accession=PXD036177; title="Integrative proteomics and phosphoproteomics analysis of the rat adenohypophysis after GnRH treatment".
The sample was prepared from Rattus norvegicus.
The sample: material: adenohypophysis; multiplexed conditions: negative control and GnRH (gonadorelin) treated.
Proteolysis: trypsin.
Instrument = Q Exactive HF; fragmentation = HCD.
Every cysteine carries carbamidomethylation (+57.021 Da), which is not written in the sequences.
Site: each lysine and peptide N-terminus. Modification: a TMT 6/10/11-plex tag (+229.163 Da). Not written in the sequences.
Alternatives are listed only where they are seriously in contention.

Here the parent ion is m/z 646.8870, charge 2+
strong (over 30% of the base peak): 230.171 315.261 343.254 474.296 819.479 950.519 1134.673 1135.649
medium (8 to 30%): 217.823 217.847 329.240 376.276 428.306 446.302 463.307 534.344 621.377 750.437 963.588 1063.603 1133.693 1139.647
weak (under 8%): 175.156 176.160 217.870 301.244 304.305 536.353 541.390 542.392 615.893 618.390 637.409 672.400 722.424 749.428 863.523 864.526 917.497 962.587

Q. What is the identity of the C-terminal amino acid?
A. Lysine, symbol K.

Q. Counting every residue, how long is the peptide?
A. The peptide is 8 residues long.

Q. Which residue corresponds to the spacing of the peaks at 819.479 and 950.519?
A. Here the gap is 131.040, a match for methionine (M) with its residue mass of 131.040.

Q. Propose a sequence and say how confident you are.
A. IMPTSASK [99%]

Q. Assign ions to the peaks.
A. whole tag 230.171, a1 315.261, b1 343.254, y1 376.276, a2 446.302, y2 463.307, b2 474.296, y3 534.344, y4 621.377, b4 672.400, y5 722.424, y6 819.479, b7 917.497, y7 950.519